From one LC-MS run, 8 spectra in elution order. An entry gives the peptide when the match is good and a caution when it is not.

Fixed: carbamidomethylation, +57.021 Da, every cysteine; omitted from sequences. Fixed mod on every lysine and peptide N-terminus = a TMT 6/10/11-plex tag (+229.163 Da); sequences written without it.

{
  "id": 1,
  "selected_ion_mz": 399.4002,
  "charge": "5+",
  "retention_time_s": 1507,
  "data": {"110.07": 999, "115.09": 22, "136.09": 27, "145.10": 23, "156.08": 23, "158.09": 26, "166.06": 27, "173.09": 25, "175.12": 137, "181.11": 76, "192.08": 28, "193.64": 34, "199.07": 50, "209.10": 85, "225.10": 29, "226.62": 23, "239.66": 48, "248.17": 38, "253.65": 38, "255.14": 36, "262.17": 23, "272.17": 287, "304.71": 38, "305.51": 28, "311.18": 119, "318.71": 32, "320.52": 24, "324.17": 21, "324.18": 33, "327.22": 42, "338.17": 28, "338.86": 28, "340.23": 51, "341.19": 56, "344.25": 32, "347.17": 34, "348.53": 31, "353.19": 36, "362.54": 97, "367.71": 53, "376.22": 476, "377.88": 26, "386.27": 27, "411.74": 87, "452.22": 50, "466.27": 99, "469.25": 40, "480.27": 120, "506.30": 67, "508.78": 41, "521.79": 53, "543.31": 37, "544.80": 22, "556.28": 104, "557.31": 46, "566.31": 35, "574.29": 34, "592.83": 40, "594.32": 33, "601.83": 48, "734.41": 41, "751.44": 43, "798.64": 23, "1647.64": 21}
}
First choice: RHLDAHTAAHSQS[Phospho]PR
Confidence: very likely
Also possible: none
Modifications: phosphorylation on S13
Chemical formula: C77[13C]4H131N29[15N]O27P
Precursor neutral mass: 1991.965 Da
Peaks accounted for:
| m/z | ion |
|---|---|
| 175.12 | y1 |
| 272.17 | y2 |
| 386.27 | b1 |
| 193.64 | b1²⁺ |
| 262.17 | b2²⁺ |
| 318.71 | b3²⁺ |
| 751.44 | b4 |
| 376.22 | b4²⁺ |
| 411.74 | b5²⁺ |
| 480.27 | b6²⁺ |
| 320.52 | b6³⁺ |
| 566.31 | b8²⁺ |
| 377.88 | b8³⁺ |
| 601.83 | b9²⁺ |
| 158.09 | y1-NH3 |
| 255.14 | y2-NH3 |
| 341.19 | y3-H3PO4 |
| 469.25 | y4-H3PO4 |
| 556.28 | y5-H3PO4 |
| 347.17 | y6-H3PO4²⁺ |
| 506.30 | b2-NH3 |
| 253.65 | b2-NH3²⁺ |
| 734.41 | b4-NH3 |
| 367.71 | b4-NH3²⁺ |
| 521.79 | b7-H2O²⁺ |
| 557.31 | b8-H2O²⁺ |
| 592.83 | b9-H2O²⁺ |
| 145.10 | int TA-CO |
| 173.09 | int TA |
| 181.11 | int AH-CO |
| 209.10 | int AH |
| 225.10 | int HS |
| 110.07 | H immonium |

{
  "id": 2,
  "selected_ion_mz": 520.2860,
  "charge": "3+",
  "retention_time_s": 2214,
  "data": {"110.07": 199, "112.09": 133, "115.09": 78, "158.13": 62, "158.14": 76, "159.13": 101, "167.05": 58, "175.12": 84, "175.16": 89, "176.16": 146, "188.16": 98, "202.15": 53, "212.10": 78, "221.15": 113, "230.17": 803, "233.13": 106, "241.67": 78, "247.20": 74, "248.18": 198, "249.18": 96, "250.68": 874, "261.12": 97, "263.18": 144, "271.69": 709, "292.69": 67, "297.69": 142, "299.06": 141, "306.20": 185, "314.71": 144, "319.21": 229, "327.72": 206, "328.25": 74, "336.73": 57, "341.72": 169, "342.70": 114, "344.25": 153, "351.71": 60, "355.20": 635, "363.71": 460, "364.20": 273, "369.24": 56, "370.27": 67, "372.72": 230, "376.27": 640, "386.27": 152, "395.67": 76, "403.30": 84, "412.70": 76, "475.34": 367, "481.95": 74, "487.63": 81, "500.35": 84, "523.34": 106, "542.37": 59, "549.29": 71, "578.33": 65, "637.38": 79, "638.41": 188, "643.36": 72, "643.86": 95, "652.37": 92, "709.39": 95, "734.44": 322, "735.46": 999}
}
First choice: RRS[Phospho]DPYVK
Confidence: very likely
Also possible: none
Modifications: phosphorylation on S3
Chemical formula: C60[13C]8H114N17[15N]2O20P
Precursor neutral mass: 1557.836 Da
Peaks accounted for:
| m/z | ion |
|---|---|
| 376.27 | y1 |
| 475.34 | y2 |
| 638.41 | y3 |
| 735.46 | y4 |
| 386.27 | b1 |
| 542.37 | b2 |
| 271.69 | b2²⁺ |
| 412.70 | b4²⁺ |
| 263.18 | b2-NH3²⁺ |
| 306.20 | b3-H3PO4²⁺ |
| 363.71 | b4-H3PO4²⁺ |
| 487.63 | precursor-H3PO4³⁺ |
| 112.09 | R-NH3 immonium |
| 230.17 | whole tag |

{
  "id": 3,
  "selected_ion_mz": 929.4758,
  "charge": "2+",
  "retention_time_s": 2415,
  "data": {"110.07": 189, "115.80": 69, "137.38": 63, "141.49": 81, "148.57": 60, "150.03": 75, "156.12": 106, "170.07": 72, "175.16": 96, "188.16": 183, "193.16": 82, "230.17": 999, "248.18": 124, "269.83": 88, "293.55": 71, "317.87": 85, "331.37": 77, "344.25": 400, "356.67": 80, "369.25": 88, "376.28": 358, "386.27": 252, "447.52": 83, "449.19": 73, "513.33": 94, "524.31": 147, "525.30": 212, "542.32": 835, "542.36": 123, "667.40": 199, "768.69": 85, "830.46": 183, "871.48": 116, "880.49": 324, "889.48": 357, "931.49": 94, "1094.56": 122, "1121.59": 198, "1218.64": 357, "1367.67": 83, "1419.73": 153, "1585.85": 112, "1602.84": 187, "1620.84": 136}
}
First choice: RSS[Phospho]PPGHYYQK
Confidence: very likely
Also possible: none
Modifications: phosphorylation on S3
Chemical formula: C75[13C]8H127N20[15N]2O24P
Precursor neutral mass: 1856.937 Da
Peaks accounted for:
| m/z | ion |
|---|---|
| 376.28 | y1 |
| 667.40 | y3 |
| 830.46 | y4 |
| 1121.59 | y7 |
| 1218.64 | y8 |
| 386.27 | b1 |
| 542.32 | b3-H3PO4 |
| 880.49 | precursor-H3PO4²⁺ |
| 110.07 | H immonium |
| 230.17 | whole tag |

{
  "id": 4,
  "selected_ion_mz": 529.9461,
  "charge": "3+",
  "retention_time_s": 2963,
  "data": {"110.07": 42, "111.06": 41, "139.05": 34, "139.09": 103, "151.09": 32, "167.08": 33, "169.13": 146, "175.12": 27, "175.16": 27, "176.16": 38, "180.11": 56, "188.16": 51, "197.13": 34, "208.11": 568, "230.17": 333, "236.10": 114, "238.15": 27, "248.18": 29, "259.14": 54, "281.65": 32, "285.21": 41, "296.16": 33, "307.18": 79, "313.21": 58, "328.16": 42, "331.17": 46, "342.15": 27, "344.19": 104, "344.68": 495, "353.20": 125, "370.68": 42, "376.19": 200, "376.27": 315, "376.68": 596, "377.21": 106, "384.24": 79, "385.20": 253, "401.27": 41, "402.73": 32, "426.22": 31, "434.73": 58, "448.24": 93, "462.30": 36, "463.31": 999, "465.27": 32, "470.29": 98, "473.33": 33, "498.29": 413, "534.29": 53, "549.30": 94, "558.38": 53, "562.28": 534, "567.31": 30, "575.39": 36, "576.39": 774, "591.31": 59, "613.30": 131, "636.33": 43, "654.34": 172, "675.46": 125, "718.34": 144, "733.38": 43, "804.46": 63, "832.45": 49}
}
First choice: M[Oxidation]ANSS[Phospho]PVLSK
Confidence: likely
Also possible: M[Oxidation]ANS[Phospho]SPVLSK, long shot
Precursor neutral mass: 1586.816 Da
Peaks accounted for, taking the likeliest candidate:
| m/z | ion |
|---|---|
| 376.27 | y1 |
| 463.31 | y2 |
| 576.39 | y3 |
| 675.46 | y4 |
| 377.21 | b1 |
| 448.24 | b2 |
| 562.28 | b3 |
| 558.38 | y3-H2O |
| 384.24 | b2-CH4SO |
| 498.29 | b3-CH4SO |
| 718.34 | b5-H3PO4 |
| 534.29 | a3 |
| 230.17 | whole tag |

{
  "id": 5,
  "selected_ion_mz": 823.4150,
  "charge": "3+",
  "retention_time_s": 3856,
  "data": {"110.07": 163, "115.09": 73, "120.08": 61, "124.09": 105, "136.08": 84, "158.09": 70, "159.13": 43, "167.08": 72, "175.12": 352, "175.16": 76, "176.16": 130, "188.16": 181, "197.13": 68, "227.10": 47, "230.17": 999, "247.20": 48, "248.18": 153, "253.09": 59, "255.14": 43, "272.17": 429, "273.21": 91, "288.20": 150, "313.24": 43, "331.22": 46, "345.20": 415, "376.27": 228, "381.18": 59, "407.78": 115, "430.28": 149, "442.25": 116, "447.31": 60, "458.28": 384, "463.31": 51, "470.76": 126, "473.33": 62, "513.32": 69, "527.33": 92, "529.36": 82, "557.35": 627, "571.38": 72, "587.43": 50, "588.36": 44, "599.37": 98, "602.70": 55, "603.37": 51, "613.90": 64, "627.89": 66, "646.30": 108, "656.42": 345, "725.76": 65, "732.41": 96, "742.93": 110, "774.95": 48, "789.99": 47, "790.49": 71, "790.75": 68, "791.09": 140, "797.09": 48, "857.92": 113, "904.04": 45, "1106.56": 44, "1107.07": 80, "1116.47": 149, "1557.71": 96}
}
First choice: DLVVPGSKPSGNDS[Phospho]CELR
Confidence: very likely
Also possible: DLVVPGSKPS[Phospho]GNDSCELR, long shot
Modifications: phosphorylation on S14
Chemical formula: C95[13C]8H173N26[15N]2O37PS
Precursor neutral mass: 2467.223 Da
Peaks accounted for, taking the likeliest candidate:
| m/z | ion |
|---|---|
| 175.12 | y1 |
| 288.20 | y2 |
| 345.20 | b1 |
| 458.28 | b2 |
| 557.35 | b3 |
| 656.42 | b4 |
| 627.89 | b8²⁺ |
| 158.09 | y1-NH3 |
| 646.30 | y5-H3PO4 |
| 1116.47 | y10-H3PO4 |
| 857.92 | y14-H3PO4²⁺ |
| 430.28 | a2 |
| 529.36 | a3 |
| 790.75 | precursor-H3PO4³⁺ |
| 599.37 | int PGSK |
| 230.17 | whole tag |
| 791.09 | precursor-H3PO4³⁺ isotope |

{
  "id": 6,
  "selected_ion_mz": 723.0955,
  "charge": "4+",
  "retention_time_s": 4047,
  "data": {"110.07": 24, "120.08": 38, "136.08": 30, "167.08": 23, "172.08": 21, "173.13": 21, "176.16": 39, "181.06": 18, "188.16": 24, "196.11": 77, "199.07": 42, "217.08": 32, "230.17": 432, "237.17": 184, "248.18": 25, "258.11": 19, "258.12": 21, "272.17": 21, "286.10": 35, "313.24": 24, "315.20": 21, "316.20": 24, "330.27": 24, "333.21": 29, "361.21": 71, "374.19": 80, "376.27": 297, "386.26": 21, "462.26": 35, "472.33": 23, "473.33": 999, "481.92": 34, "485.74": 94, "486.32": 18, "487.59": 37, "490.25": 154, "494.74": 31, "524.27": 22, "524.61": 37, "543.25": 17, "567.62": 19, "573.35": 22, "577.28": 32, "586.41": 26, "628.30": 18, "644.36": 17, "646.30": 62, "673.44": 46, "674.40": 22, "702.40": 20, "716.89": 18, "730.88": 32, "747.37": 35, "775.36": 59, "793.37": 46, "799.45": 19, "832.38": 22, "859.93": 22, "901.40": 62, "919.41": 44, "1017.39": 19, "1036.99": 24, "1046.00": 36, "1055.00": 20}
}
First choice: MESS[Phospho]FGS[Phospho]PSKQESSESLPK
Confidence: likely
Also possible: MESS[Phospho]FGSPSKQES[Phospho]SESLPK, long shot
Precursor neutral mass: 2888.353 Da
Peaks accounted for, taking the likeliest candidate:
| m/z | ion |
|---|---|
| 376.27 | y1 |
| 473.33 | y2 |
| 237.17 | y2²⁺ |
| 586.41 | y3 |
| 673.44 | y4 |
| 361.21 | b1 |
| 490.25 | b2 |
| 577.28 | b3 |
| 646.30 | b4-H3PO4 |
| 793.37 | b5-H3PO4 |
| 1017.39 | b7-H3PO4 |
| 333.21 | a1 |
| 462.26 | a2 |
| 199.07 | int ES-H2O |
| 217.08 | int ES |
| 258.11 | int QE |
| 486.32 | int KQ |
| 573.35 | int SKQ |
| 702.40 | int SKQE |
| 799.45 | int PSKQE |
| 120.08 | F immonium |
| 230.17 | whole tag |

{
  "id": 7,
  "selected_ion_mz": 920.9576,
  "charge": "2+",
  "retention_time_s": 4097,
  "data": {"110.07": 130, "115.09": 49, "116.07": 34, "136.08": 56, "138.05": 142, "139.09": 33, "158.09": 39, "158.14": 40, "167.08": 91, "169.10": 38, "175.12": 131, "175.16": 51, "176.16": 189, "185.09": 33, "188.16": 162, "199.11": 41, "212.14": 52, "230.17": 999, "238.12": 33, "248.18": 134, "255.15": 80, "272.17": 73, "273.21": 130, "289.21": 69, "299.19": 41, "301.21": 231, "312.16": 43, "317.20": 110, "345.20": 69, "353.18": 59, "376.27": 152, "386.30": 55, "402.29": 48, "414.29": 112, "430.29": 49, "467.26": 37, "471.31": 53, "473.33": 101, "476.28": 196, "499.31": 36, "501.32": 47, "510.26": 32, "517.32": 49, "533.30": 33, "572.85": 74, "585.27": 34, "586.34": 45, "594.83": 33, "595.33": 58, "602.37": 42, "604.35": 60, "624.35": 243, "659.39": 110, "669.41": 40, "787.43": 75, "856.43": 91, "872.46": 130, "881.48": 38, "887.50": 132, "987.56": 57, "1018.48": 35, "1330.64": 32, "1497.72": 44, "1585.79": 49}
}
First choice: ALSTGLDYS[Phospho]PPSAPR
Confidence: near certain
Also possible: none
Modifications: phosphorylation on S9
Chemical formula: C75[13C]4H127N19[15N]O28P
Precursor neutral mass: 1839.901 Da
Peaks accounted for:
| m/z | ion |
|---|---|
| 175.12 | y1 |
| 272.17 | y2 |
| 624.35 | y6 |
| 301.21 | b1 |
| 414.29 | b2 |
| 501.32 | b3 |
| 602.37 | b4 |
| 659.39 | b5 |
| 887.50 | b7 |
| 158.09 | y1-NH3 |
| 255.15 | y2-NH3 |
| 510.26 | y5-NH3 |
| 856.43 | y8-H3PO4 |
| 273.21 | a1 |
| 386.30 | a2 |
| 473.33 | a3 |
| 353.18 | int PPSA |
| 136.08 | Y immonium |
| 230.17 | whole tag |

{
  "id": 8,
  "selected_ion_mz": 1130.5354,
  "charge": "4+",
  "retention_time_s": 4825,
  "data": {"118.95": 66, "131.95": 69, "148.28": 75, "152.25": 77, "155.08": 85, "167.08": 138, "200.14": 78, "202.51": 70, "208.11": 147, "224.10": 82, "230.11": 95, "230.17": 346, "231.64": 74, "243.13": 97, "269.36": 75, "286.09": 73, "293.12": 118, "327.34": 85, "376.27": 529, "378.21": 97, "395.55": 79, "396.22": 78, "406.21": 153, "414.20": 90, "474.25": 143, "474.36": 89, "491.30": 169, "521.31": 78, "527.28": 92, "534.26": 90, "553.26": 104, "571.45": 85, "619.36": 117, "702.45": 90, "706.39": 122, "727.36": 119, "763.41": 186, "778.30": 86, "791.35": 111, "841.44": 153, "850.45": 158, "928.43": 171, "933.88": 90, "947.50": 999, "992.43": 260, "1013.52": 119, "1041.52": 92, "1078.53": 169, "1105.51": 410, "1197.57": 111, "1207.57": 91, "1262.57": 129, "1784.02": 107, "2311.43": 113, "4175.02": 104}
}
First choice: NQM[Oxidation]GDSNISS[Phospho]PGLQPSTQLSNLGSTETLEEMPSGSQDK
Confidence: long shot
Also possible: NQM[Oxidation]GDSNISSPGLQPS[Phospho]TQLSNLGSTETLEEMPSGSQDK, long shot; NQM[Oxidation]GDSNISSPGLQPSTQLS[Phospho]NLGSTETLEEMPSGSQDK, long shot; NQM[Oxidation]GDSNISSPGLQPSTQLSNLGS[Phospho]TETLEEMPSGSQDK, long shot
Precursor neutral mass: 4518.112 Da
Peaks accounted for, taking the likeliest candidate:
| m/z | ion |
|---|---|
| 376.27 | y1 |
| 491.30 | y2 |
| 619.36 | y3 |
| 706.39 | y4 |
| 763.41 | y5 |
| 850.45 | y6 |
| 947.50 | y7 |
| 474.25 | y7²⁺ |
| 1078.53 | y8 |
| 1207.57 | y9 |
| 791.35 | b5 |
| 992.43 | b7 |
| 1105.51 | b8 |
| 727.36 | b5-CH4SO |
| 928.43 | b7-CH4SO |
| 155.08 | int PG |
| 230.11 | int TQ |
| 243.13 | int LE |
| 396.22 | int PGLQ |
| 414.20 | int QPST |
| 527.28 | int PSTQL |
| 230.17 | whole tag |

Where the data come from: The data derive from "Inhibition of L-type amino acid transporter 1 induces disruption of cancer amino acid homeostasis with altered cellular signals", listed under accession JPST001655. Biological source: Homo sapiens. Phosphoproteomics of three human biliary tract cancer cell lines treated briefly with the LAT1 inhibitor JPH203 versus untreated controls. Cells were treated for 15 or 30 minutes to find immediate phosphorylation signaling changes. Proteolysis was carried out with trypsin. Note that the instrument was Q Exactive.